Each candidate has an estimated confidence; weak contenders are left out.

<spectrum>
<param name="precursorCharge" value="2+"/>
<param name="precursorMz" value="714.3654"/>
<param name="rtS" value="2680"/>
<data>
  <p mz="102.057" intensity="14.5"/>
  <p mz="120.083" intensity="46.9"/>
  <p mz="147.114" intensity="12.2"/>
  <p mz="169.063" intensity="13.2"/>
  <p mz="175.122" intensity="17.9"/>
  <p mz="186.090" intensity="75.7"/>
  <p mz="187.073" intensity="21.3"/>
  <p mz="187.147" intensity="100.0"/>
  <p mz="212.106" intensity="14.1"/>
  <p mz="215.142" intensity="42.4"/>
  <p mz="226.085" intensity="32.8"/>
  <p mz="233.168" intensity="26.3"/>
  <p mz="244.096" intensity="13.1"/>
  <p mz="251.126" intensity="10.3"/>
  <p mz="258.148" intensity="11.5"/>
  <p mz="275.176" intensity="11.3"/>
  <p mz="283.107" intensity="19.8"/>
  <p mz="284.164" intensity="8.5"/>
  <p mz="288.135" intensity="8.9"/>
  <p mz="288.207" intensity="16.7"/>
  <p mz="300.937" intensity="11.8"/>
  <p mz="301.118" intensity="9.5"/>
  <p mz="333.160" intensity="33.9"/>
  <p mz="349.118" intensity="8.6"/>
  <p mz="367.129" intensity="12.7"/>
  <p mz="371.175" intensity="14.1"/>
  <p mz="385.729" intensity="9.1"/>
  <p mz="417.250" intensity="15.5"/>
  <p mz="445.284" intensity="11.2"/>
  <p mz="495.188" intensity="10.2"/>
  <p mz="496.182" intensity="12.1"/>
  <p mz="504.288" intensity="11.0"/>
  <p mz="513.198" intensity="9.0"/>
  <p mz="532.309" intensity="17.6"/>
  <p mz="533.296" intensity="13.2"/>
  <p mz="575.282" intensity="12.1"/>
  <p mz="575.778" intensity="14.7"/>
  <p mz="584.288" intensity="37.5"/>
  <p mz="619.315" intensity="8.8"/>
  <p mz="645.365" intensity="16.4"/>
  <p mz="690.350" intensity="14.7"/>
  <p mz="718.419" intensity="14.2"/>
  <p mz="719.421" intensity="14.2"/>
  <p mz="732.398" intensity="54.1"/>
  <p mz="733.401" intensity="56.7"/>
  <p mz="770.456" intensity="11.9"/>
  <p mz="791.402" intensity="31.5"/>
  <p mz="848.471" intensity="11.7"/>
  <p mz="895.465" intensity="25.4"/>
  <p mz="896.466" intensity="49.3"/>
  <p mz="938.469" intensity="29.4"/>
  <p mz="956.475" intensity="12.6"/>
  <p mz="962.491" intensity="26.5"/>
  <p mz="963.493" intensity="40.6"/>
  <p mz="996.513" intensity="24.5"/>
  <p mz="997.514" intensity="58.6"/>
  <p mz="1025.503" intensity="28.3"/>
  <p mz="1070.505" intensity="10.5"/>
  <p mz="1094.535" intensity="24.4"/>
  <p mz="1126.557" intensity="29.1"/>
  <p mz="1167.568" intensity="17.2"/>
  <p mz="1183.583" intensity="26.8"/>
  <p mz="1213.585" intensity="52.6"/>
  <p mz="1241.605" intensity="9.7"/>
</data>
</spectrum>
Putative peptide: TLSTSFTADEISR
Confidence: confident, 99%
Modifications: none
Formula: C60H98N16O24
Theoretical neutral mass: 1426.6940 Da
Mass error: +15.6 ppm
Matched intensity: 29%
Peak annotations: y1 at 175.122, y4 at 504.288, y5 at 619.315, y6 at 690.350, y7 at 791.402, y8 at 938.469, y9 at 1025.503, y10 at 1126.557, y11 at 1213.585, b2 at 215.142, b3-H2O at 284.164, a2 at 187.147, imm(E) at 102.057, imm(F) at 120.083

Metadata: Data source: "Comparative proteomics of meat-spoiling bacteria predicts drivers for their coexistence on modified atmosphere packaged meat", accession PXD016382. Sample conditions: material: bacterial cells; medium: meat simulation medium; time: exponential growth phase. Peptides were generated by digestion with trypsin. Instrument = Q Exactive HF-X; fragmentation = HCD.